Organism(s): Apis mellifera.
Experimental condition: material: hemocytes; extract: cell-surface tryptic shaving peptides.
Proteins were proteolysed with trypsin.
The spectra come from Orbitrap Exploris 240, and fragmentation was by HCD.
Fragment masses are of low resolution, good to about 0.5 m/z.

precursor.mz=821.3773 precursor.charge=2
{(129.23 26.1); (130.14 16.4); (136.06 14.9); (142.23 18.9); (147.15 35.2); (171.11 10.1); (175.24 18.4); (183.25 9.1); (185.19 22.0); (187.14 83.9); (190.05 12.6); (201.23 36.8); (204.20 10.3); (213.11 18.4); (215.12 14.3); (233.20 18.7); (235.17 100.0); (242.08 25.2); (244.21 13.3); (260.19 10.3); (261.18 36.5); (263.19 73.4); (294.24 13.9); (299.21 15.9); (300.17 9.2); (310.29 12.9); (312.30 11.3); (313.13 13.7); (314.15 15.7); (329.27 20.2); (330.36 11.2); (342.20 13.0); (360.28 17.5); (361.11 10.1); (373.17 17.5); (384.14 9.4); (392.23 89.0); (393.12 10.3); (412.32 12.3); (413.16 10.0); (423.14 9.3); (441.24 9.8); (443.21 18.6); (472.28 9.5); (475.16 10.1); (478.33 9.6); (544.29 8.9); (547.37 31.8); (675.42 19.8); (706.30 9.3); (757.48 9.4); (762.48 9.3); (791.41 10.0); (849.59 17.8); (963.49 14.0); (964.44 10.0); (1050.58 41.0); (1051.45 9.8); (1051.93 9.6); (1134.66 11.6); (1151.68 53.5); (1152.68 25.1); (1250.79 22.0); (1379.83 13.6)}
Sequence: MMEVTSNSSQGETLK (near certain)
Modifications: none | Molecular formula: C65H112N18O27S2 | Calculated monoisotopic mass: 1640.7386 Da | Intensity explained: 46% | Bond coverage: 11 of 14 | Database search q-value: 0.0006 | Neutral mass: 1640.740 Da | Residues the ladder does not order: G11-T13
Interpreted peaks:
129.23  y(1)-H2O
147.15  y(1)
235.17  a(2)
260.19  y(2)
263.19  b(2)
392.23  b(3)
393.12  b(3)+i
547.37  y(5)
675.42  y(6)
762.48  y(7)
849.59  y(8)
963.49  y(9)
964.44  y(9)+i
1050.58  y(10)
1051.45  y(10)+i
1151.68  y(11)
1152.68  y(11)+i
1250.79  y(12)
1379.83  y(13)